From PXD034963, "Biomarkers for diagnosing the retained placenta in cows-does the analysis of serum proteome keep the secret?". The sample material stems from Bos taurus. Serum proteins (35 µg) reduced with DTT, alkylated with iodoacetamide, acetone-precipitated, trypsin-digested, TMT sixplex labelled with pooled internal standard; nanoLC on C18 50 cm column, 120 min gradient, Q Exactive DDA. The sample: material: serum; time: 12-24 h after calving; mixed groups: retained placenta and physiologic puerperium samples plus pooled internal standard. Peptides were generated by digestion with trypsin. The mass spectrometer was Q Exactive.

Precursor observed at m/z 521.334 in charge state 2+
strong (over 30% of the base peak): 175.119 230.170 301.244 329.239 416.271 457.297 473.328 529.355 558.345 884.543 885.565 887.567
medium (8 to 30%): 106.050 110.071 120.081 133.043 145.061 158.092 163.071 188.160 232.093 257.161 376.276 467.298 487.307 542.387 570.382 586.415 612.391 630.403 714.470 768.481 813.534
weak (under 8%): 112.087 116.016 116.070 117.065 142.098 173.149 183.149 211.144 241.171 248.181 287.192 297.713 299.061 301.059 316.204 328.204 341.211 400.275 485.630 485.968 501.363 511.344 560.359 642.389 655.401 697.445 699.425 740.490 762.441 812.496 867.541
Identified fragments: 230.17 [tag ion], 175.12 [y1], 558.35 [b4], 768.48 [b6], 487.31 [b3], 257.16 [y2-17], 467.30 [y4-17], 158.09 [y1-17], 867.54 [b7], 655.40 [b5], 287.19 [b1], 740.49 [a6], 400.28 [b2], 642.39 [y6], 112.09 [Imm-R-17]
Peptide matches:
1) (tmt)-GLSAPIVR 99%
Mods: a TMT 6/10/11-plex tag on the N-terminus
Bonds covered: 7 of 7
Precursor neutral mass: 1040.653 Da